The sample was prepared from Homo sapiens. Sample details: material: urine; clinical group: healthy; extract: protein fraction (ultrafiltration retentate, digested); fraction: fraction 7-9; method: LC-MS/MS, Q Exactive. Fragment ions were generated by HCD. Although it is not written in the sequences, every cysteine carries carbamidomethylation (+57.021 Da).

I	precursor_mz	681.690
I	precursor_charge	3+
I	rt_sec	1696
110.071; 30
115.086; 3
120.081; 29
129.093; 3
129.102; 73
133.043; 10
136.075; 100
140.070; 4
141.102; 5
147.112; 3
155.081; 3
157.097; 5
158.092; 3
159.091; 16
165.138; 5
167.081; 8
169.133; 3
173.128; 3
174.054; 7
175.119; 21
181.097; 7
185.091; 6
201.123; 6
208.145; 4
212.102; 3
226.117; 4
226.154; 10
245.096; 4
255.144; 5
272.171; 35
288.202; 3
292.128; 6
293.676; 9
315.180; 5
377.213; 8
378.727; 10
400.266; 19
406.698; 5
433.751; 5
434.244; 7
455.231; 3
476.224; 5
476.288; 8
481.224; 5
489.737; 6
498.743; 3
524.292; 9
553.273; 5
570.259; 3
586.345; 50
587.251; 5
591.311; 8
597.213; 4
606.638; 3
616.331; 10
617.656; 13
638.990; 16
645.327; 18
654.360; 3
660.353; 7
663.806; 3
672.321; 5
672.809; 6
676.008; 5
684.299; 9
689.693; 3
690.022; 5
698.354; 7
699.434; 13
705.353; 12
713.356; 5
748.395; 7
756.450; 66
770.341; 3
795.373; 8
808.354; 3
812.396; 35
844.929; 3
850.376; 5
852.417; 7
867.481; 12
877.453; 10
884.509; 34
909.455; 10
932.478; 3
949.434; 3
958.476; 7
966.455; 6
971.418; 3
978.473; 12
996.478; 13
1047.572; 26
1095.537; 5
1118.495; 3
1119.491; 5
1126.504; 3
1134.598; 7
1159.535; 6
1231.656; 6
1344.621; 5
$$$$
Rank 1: KPPM[+15.9949]IDNPSYQGIWKPR
ID confidence: 99%
Mods: oxidation on M4
Formula: C93H143N25O25S
Calculated mass: 2042.0408 Da
Intensity explained: 66%
Taxon: Homo sapiens
Observed mass: 2042.048 Da
Annotation:
m/z 175.119: y1 +R
m/z 272.171: y2 +P
m/z 400.266: y3 +K
m/z 586.345: y4 +W
m/z 293.676: y4^2+
m/z 699.434: y5 +I
m/z 756.450: y6 +G
m/z 378.727: y6^2+
m/z 884.509: y7 +Q
m/z 1047.572: y8 +Y
m/z 524.292: y8^2+
m/z 1134.598: y9 +S
m/z 1231.656: y10 +P
m/z 616.331: y10^2+
m/z 606.638: y15^3+
m/z 638.990: y16^3+ +P
m/z 226.154: b2 +KP
m/z 698.354: b6
m/z 812.396: b7 +N
m/z 406.698: b7^2+
m/z 909.455: b8 +P
m/z 455.231: b8^2+
m/z 996.478: b9 +S
m/z 498.743: b9^2+
m/z 1159.535: b10 +Y
m/z 1344.621: b12 +QG
m/z 672.809: b12^2+
m/z 158.092: y1-NH3
m/z 255.144: y2-NH3
m/z 867.481: y7-NH3
m/z 434.244: y7-NH3^2+
m/z 852.417: y14-NH3^2+
m/z 208.145: b2-H2O
m/z 748.395: b7-CH4SO
m/z 795.373: b7-NH3
m/z 932.478: b9-CH4SO
m/z 978.473: b9-H2O
m/z 489.737: b9-H2O^2+
m/z 1095.537: b10-CH4SO
m/z 663.806: b12-H2O^2+
m/z 660.353: prec-CH4SO^3+
m/z 676.008: prec-NH3^3+
m/z 157.097: PS-CO internal
m/z 167.081: PS-H2O internal
m/z 185.091: PS internal
m/z 212.102: NP internal
m/z 245.096: PM[+15.9949] internal
m/z 292.128: YQ internal
m/z 315.180: WK internal
m/z 570.259: PPM[+15.9949]ID internal
m/z 587.251: PM[+15.9949]IDN internal
m/z 684.299: PPM[+15.9949]IDN internal
m/z 136.075: imm(Y)
m/z 159.091: imm(W)